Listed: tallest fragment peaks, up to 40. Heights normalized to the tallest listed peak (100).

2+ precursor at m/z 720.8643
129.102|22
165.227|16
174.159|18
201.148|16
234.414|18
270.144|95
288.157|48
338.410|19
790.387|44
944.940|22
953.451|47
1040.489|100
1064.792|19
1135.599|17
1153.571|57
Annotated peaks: 129.10 y1-H2O; 270.14 b3-H2O; 288.16 b3; 790.39 y7; 953.45 y8; 1040.49 y9; 1153.57 y10
Possible peptides:
#1 SSILSYSENALEK - 90%
Modified residues: none
Intensity explained: 74%
Backbone bonds with an ion: 4 of 12
Protein: Histidinol dehydrogenase (hisD, A0A4P9C8V8)
Taxon: Eubacterium maltosivorans
Neutral mass: 1439.714 Da
Order not fixed by the main ion series: S1-I3, S7-K13

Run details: The analysed material came from Eubacterium maltosivorans. Recorded for this sample: material: cells; medium: basal medium with 2.5 g/L peptone and 2.5 g/L yeast extract; treatment: betaine; dose: 20 mM; time: late exponential phase. Proteolytic enzyme: trypsin. Instrument: Orbitrap Exploris 480, HCD.